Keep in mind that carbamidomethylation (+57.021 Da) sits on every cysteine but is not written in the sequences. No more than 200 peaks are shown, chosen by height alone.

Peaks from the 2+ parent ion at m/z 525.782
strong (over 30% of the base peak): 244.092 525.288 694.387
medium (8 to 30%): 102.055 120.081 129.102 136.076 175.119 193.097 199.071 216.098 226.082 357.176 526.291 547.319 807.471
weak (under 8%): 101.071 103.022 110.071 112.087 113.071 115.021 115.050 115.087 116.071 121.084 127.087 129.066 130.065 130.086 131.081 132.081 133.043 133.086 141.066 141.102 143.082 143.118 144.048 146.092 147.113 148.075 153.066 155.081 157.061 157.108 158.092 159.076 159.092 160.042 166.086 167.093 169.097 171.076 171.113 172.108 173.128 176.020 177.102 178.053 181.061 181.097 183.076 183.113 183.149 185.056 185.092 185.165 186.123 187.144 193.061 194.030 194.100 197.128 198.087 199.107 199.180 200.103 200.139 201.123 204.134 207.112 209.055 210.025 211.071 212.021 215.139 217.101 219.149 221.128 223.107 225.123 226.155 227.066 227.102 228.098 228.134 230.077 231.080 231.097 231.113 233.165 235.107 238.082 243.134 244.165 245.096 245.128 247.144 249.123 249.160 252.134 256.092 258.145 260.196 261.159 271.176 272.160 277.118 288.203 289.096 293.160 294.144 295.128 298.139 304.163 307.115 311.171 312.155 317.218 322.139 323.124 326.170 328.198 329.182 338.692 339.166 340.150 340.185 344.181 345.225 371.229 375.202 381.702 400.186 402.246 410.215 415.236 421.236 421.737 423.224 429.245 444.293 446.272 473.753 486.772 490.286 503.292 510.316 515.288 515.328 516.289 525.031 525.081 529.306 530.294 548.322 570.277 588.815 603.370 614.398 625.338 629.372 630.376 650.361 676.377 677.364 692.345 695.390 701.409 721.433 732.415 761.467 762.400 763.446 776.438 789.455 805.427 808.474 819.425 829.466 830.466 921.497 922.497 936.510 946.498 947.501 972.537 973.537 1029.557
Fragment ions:
102.055,imm E
112.087,imm R-NH3
120.081,imm F
121.084,imm F isotope
131.081,int TG-CO
141.066,int TG-H2O
143.118,int GL-CO
157.108,y1-H2O
158.092,y1-NH3
159.076,int TG
171.113,int GL
175.119,y1
215.139,int EI-CO
216.098,a2
217.101,a2 isotope
221.128,int FT-CO
225.123,int EI-H2O
226.082,b2-H2O
227.066,b2-NH3
231.113,int FT-H2O
233.165,int IF-CO
243.134,int EI
244.092,b2
245.096,b2 isotope
249.123,int FT
261.159,int IF
271.176,y2-NH3
272.160,int TGL
288.203,y2
328.198,y3-NH3
329.182,a3
338.692,y6-H2O(2+)
339.166,b3-H2O
340.150,b3-NH3
345.225,y3
357.176,b3
429.245,y4-NH3
446.272,y4
529.306,y5-H2O
530.294,y5-NH3
547.319,y5
548.322,y5 isotope
676.377,y6-H2O
677.364,y6-NH3
694.387,y6
695.390,y6 isotope
789.455,y7-H2O
807.471,y7
808.474,y7 isotope
936.510,y8
Best match: NEIFTTGLR
Confidence: 99%
Other candidates: none close
PTMs: none
Molecular formula: C46H75N13O15
Share of listed intensity explained: 42%
Precursor neutral mass: 1049.549 Da
Residues whose order the peaks leave open: none

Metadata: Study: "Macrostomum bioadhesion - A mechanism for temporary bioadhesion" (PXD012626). The sample under study is from Macrostomum lignano. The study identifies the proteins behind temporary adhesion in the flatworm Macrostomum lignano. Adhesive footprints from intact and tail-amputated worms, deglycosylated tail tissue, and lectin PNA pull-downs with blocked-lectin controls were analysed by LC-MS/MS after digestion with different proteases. Recorded for this sample: strain: DV1; material: adhesive footprints. The digest was prepared with trypsin. Fragmentation by HCD; spectra measured on Q Exactive.